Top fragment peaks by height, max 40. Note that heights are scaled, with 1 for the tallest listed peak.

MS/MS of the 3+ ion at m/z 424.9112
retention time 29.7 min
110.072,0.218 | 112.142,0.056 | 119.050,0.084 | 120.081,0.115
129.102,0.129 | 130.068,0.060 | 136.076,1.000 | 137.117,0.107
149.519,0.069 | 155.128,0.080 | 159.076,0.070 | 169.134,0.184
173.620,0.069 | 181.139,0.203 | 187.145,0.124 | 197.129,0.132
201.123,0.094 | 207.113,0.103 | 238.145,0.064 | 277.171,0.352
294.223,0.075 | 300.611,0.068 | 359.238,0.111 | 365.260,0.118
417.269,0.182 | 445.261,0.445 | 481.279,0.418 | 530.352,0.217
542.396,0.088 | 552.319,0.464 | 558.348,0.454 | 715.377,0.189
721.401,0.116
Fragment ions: 181.139 = y1 +R[Label:13C(6)]; 481.279 = y4 +SNV; 552.319 = y5 +A; 715.377 = y6 +Y; 277.171 = b2 +R[Label:13C(6)]N; 445.261 = b4 +PA; 558.348 = b5 +L; 721.401 = b6 +Y; 417.269 = a4; 530.352 = a5; 159.076 = internal-AS; 136.076 = immonium Y
Call: R[Label:13C(6)]NPALYASNVR[Label:13C(6)] [99%]
Monoisotopic mass: 1271.7137 Da; Precursor error: -1.5 ppm; Intensity explained: 66%; Bonds covered: 6 of 10; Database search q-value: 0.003; From protein: Lysophosphatidylcholine acyltransferase 1 (LPCAT1, Q8NF37); Location: 285-295; Protein's organism: Homo sapiens; Measured neutral mass: 1271.712 Da; Residues the ladder does not order: R1-N2, P3-A4, S8-V10

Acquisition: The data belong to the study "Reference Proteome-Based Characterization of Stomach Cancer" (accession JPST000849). Organism(s): Homo sapiens. Experimental condition: strain: SNU-1; material: cells; health: stomach cancer; fraction: fraction 7. Protein digestion was performed with trypsin. Acquisition details: instrument Q Exactive, fragmentation HCD.